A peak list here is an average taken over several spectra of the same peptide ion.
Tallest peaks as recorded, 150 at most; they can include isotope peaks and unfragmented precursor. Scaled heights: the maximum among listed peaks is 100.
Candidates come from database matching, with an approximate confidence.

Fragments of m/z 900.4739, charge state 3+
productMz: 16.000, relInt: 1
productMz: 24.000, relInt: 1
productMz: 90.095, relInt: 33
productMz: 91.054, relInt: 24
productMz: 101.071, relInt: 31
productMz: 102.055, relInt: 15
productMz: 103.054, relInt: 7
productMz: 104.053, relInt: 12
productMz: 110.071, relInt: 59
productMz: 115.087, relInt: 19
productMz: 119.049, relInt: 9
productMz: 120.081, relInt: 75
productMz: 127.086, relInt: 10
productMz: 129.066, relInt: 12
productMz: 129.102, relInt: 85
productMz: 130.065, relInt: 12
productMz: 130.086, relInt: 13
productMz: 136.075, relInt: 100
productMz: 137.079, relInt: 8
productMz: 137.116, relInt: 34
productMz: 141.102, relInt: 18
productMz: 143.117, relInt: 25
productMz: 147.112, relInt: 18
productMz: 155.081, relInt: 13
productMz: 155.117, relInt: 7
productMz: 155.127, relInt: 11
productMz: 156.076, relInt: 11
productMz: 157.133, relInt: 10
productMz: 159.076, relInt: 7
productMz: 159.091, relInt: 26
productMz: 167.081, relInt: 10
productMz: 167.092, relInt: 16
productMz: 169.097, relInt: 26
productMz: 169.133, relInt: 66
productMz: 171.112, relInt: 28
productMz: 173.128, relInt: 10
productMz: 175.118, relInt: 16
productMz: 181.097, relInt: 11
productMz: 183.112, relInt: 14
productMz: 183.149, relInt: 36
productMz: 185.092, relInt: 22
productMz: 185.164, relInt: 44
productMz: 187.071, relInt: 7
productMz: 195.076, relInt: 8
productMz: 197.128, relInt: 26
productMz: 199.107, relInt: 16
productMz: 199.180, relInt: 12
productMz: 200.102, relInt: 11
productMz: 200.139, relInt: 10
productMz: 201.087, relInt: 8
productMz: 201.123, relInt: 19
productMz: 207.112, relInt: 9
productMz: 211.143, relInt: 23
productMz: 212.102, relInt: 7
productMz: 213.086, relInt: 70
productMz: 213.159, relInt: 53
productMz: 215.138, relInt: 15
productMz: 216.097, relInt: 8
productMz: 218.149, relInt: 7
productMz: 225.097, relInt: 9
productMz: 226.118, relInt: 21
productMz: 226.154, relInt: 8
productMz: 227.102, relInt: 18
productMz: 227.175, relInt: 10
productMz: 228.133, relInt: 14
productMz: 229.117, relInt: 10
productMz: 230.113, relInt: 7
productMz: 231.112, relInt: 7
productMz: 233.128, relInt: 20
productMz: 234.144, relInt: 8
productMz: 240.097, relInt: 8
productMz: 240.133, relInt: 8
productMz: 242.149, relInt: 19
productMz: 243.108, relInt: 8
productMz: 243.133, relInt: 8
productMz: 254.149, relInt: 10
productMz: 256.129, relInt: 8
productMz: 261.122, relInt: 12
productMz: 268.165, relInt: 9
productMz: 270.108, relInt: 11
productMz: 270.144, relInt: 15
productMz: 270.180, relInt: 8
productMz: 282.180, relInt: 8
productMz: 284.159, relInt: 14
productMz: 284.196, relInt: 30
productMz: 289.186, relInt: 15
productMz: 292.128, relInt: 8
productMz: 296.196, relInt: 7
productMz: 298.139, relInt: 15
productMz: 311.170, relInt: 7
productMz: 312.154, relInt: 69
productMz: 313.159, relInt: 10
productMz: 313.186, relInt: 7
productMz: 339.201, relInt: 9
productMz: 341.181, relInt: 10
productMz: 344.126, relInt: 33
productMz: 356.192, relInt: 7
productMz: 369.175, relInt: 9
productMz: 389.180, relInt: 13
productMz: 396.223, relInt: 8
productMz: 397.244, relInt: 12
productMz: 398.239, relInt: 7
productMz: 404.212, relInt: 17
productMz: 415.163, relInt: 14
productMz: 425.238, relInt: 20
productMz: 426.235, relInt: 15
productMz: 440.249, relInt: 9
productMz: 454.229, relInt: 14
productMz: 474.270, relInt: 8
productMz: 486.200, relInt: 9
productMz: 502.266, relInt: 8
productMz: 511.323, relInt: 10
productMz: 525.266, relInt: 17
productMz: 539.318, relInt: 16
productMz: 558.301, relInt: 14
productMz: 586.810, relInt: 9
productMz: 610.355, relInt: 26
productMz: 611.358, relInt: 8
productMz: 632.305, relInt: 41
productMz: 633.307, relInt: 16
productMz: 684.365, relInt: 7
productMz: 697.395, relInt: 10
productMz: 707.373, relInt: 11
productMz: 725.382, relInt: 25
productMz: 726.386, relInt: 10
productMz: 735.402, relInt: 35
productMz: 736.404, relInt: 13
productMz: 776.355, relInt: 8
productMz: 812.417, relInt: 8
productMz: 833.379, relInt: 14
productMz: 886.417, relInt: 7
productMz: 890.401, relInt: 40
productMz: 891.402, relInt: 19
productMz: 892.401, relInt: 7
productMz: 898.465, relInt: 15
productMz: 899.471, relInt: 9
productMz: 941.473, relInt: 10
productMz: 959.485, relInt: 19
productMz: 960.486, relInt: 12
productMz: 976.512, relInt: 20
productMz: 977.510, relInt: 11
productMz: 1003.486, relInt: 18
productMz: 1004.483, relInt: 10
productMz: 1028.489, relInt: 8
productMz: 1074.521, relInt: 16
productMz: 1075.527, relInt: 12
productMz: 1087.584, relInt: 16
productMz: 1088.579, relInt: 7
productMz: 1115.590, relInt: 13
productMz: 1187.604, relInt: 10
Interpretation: KGAELANS[+42.0106]FKPDVIIALGGGSPMDAAK
Match confidence: 90%
Calculated mass: 2698.4000 Da | Matched intensity: 22% | Cleavages seen: 12 of 26 | Residues whose order the peaks leave open: K1-N7, S8-I14, G20-S21, P22-M23
Annotated peaks: 102.06 imm E, 104.05 imm M, 120.08 b3-H2O^2, 129.10 y1-H2O, 130.09 y1-NH3, 147.11 y1, 169.10 b2-NH3, 185.09 b4-NH3^2, 200.14 y2-H2O, 201.12 y2-NH3, 218.15 y2, 240.13 b3-NH3, 289.19 y3, 369.18 b4-NH3, 404.21 y4, 632.31 y6, 633.31 y6 M+1, 684.37 b7, 776.36 y8, 833.38 y9, 890.40 y10, 891.40 y10 M+1, 892.40 y10 M+2, 1003.49 y11, 1004.48 y11 M+1, 1074.52 y12, 1075.53 y12 M+1, 1187.60 y13

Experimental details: The sample originates from Escherichia coli. Acquired with HCD fragmentation.